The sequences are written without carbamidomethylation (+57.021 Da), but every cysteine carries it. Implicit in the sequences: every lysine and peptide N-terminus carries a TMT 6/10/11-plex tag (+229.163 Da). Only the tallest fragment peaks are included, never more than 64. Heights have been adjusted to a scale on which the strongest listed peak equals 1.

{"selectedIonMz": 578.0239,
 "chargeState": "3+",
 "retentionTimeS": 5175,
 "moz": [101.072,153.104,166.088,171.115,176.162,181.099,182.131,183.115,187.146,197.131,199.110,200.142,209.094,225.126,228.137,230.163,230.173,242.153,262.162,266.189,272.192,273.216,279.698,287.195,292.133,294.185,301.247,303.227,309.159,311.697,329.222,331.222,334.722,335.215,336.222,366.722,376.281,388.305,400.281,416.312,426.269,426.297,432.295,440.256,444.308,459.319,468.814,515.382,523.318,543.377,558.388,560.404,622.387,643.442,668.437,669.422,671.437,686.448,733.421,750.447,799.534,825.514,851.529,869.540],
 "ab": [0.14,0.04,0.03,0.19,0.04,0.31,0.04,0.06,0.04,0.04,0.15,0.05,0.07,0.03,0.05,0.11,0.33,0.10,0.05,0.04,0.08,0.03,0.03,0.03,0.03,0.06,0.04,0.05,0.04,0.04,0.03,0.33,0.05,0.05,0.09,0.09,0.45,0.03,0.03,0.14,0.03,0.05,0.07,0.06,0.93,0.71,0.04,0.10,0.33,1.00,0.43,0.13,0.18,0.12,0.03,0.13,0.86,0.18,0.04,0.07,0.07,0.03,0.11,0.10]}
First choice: TIVQPTLQVM[Oxidation]K
Confidence: 99%
Modifications: oxidation on M10; Elemental formula: C72[13C]8H140N16[15N]2O21S; Calculated monoisotopic mass: 1731.0370 Da; Mass error: +7.4 ppm; Intensity explained: 83%; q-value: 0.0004; Protein: Phosphoribosylamine--glycine ligase (purD, B8FP07); Protein positions: 247-257; Protein's organism: Desulfitobacterium hafniense
Identified fragments:
543.377 b3+
444.308 b2+
671.437 b4+
459.319 y2-CH4SO+
376.281 y1+
558.388 y3-CH4SO+
230.173 tag ion
331.222 b1+
523.318 y2+
181.099 int. PT-H2O
171.115 int. PT-CO
686.448 y4-CH4SO+
622.387 y3+
199.110 int. PT
101.072 immonium Q
416.312 a2+
643.442 a4+
851.529 b6-H2O+
230.163 y2-CH4SO++
515.382 a3+
869.540 b6+
242.153 int. LQ
799.534 y5-CH4SO+
750.447 y4+
440.256 int. QPTL
200.142 int. VQ-CO
228.137 int. VQ
426.297 b2-H2O+
303.227 a1+
262.162 y2++
311.697 y3++
733.421 y4-NH3+
279.698 y3-CH4SO++

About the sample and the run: Species: Desulfitobacterium hafniense DCB-2. Sample conditions: strain: DCB-2; material: cells; extract: OFF-Gel peptide fraction; fraction: 12. The proteins had been digested by trypsin. MS/MS on Orbitrap Fusion Lumos, fragmentation by HCD.